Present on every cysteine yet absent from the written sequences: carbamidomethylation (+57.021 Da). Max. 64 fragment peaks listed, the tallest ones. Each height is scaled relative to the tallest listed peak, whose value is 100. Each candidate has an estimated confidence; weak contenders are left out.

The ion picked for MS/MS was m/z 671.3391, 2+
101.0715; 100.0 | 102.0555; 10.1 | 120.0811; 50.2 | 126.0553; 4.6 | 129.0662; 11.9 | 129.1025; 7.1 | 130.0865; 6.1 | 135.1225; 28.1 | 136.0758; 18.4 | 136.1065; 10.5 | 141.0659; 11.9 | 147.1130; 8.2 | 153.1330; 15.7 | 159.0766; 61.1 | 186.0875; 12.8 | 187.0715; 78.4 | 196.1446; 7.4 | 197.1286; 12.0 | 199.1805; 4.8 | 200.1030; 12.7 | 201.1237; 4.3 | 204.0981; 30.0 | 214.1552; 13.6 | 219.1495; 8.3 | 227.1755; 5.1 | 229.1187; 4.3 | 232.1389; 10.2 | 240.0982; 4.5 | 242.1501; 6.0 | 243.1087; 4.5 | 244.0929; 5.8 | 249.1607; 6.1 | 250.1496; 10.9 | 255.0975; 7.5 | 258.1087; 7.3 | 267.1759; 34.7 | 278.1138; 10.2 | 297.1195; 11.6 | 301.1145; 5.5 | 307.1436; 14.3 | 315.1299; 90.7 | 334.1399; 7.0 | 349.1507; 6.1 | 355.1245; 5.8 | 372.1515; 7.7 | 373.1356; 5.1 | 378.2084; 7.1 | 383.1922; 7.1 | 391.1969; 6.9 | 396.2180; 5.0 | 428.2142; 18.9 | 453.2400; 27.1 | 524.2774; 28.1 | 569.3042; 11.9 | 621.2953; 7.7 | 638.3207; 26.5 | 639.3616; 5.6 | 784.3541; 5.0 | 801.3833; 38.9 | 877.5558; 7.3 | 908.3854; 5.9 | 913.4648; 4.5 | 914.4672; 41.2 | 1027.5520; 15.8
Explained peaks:
y(1) +K[Label:13C(6)] 153.13
y(2) +N 267.18
y(3) +E 396.22
y(4) +G 453.24
y(5) +A 524.28
y(6) +N 638.32
y(7) +Y 801.38
y(8) +L 914.47
y(9) +I 1027.55
b(2) +DA 187.07
b(3) +Q 315.13
b(4) +I 428.21
y(1)-18 135.12
y(1)-17 136.11
y(2)-17 250.15
y(3)-18 378.21
y(6)-17 621.30
y(7)-17 784.35
y(10)-18(2+) 569.30
b(3)-18 297.12
a(2) 159.08
int(AG) 129.07
int(NA) 186.09
int(IL-28) 199.18
int(AQ) 200.10
int(QI-28) 214.16
int(IL) 227.18
int(AGE-18) 240.10
int(QI) 242.15
int(NAG) 243.11
int(EN) 244.09
int(AGE) 258.11
int(YN) 278.11
int(GEN) 301.11
int(YNA) 349.15
int(NAGE) 372.15
int(LYN) 391.20
Imm-Q 101.07
Imm-E 102.06
Imm-Y 136.08
Proposed sequence: DAQILYNAGENK[Label:13C(6)], probability 99%
Modified residues: a heavy SILAC label on K12
Theoretical neutral mass: 1340.6668 Da
Precursor error: -2.3 ppm
Intensity explained: 77%
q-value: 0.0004
Source protein: Annexin A3 (Anxa3, O35639)
Organism: Mus musculus
Neutral mass: 1340.664 Da
Stretches of unproven order: D1-A2

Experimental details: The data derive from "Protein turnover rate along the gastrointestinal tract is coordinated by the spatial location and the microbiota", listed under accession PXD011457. The sample comes from Mus musculus. Sample details: treatment: germ-free. Peptides were generated by digestion with trypsin. Peptides were fragmented with HCD.